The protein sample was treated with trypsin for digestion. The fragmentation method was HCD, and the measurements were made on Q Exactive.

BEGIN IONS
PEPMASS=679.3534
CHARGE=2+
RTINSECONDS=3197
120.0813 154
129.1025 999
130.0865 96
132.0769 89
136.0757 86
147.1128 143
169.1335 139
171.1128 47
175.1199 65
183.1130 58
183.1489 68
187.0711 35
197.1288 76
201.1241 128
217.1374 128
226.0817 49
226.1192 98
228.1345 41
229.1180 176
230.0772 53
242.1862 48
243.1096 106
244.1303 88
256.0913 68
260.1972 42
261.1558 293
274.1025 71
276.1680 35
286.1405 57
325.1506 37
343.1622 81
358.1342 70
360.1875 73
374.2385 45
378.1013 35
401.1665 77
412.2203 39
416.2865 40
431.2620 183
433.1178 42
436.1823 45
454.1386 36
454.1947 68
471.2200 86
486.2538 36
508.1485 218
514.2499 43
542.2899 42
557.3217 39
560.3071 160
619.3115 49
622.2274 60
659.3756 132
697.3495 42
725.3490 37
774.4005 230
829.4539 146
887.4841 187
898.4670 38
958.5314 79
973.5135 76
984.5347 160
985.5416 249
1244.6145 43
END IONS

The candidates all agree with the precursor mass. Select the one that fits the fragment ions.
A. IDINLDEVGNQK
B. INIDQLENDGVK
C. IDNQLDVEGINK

Result: C, IDNQLDVEGINK. Matched b and y ions per candidate: 3 for A, 4 for B and 12 for C.

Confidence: 99%
Annotation:
- 147.1128: y1
- 261.1558: y2
- 374.2385: y3
- 431.2620: y4
- 560.3071: y5
- 659.3756: y6
- 774.4005: y7
- 887.4841: y8
- 1244.6145: y11
- 229.1180: b2
- 343.1622: b3
- 471.2200: b4
- 129.1025: y1-18
- 130.0865: y1-17
- 244.1303: y2-17
- 542.2899: y5-18
- 325.1506: b3-18
- 454.1947: b4-17
- 201.1241: a2
- 286.1405: internal VEG
- 358.1342: internal DNQ
- 401.1665: internal DVEG